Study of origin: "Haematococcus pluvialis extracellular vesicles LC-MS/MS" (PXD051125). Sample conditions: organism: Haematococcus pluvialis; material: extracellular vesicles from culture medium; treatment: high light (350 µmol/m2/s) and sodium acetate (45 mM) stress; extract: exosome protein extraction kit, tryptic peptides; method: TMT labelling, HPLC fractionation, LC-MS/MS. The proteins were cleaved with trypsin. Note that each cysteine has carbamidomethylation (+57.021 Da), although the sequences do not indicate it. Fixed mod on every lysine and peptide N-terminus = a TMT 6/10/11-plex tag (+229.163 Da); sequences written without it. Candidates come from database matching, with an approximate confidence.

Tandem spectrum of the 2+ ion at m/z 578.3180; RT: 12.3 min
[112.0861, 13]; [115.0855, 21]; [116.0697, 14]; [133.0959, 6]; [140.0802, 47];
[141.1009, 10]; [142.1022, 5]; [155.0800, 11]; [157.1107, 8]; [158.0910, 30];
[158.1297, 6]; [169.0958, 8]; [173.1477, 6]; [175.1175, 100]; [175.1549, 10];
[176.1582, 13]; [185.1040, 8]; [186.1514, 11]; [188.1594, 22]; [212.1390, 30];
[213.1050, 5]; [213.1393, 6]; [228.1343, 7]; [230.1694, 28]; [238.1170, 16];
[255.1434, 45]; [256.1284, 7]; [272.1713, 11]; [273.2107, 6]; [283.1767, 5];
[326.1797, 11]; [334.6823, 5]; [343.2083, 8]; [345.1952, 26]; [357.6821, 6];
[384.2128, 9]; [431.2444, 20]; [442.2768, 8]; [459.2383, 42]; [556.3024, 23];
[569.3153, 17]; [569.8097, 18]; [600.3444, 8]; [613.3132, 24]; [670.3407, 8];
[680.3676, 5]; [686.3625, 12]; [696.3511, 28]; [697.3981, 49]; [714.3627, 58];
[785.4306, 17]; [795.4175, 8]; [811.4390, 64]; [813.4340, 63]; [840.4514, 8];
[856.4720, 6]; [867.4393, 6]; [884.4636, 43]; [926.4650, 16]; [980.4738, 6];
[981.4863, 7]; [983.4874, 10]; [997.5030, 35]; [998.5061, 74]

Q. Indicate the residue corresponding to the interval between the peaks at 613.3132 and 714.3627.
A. The peaks are 101.0495 apart, matching threonine (T) with residue mass 101.0477.

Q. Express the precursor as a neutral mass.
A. First m/z − 1.00728, then × 2: 1154.621 Da.

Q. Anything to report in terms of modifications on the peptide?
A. No modifications to list.

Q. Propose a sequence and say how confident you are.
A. DNPGTVAPR
Conf.: very high
Other candidates: n/a

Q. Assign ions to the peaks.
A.
112.0861 → imm. R-NH3
141.1009 → internal AP-CO
155.0800 → internal PG
158.0910 → y(1)-NH3
169.0958 → internal AP
175.1175 → y(1)
230.1694 → tag ion
238.1170 → internal PGT-H2O
255.1434 → y(2)-NH3
256.1284 → internal PGT
272.1713 → y(2)
326.1797 → y(3)-NH3
343.2083 → y(3)
345.1952 → b(1)
431.2444 → a(2)
442.2768 → y(4)
459.2383 → b(2)
569.3153 → prec-H2O²⁺
569.8097 → prec-NH3²⁺
600.3444 → y(6)
613.3132 → b(4)
680.3676 → y(7)-NH3
686.3625 → a(5)
696.3511 → b(5)-H2O
697.3981 → y(7)
714.3627 → b(5)
785.4306 → a(6)
795.4175 → b(6)-H2O
811.4390 → y(8)
813.4340 → b(6)
856.4720 → a(7)
867.4393 → b(7)-NH3
884.4636 → b(7)

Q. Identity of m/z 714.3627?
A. mz=714.3627; ion=b(5); description=the first 5 residues (DNPGT), charge 1+

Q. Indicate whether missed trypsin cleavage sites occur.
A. None were missed.